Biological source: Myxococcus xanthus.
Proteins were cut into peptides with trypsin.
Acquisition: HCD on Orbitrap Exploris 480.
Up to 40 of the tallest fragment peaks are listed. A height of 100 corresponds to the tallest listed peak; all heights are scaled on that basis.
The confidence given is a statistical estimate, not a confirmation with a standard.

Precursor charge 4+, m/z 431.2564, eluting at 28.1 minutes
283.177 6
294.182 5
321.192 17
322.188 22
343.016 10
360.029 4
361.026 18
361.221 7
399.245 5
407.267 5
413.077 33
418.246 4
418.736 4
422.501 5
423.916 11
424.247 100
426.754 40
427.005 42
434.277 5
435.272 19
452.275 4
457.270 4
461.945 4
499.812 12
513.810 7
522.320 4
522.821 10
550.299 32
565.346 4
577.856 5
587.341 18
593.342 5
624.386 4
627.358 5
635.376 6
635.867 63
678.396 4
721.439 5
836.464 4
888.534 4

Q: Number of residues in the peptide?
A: Residue count: 14.

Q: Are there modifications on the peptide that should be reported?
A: No, none to report.

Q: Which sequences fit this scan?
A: QPLIPERPIKDIFR
Match confidence: 99%

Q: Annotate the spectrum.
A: 321.192 b3-H2O, 322.188 y2, 399.245 y13⁴⁺, 418.246 y3-NH3, 424.247 y10³⁺, 426.754 precursor-H2O⁴⁺, 427.005 precursor-NH3⁴⁺, 434.277 b4-H2O, 435.272 y3, 457.270 b8-H2O²⁺, 461.945 y11³⁺, 513.810 b9-H2O²⁺, 550.299 y4, 577.856 b10-H2O²⁺, 587.341 y9²⁺, 593.342 PERPI internal, 627.358 y10-NH3²⁺, 635.376 b11-H2O²⁺, 635.867 y10²⁺, 678.396 y5, 721.439 PERPIK internal, 888.534 y7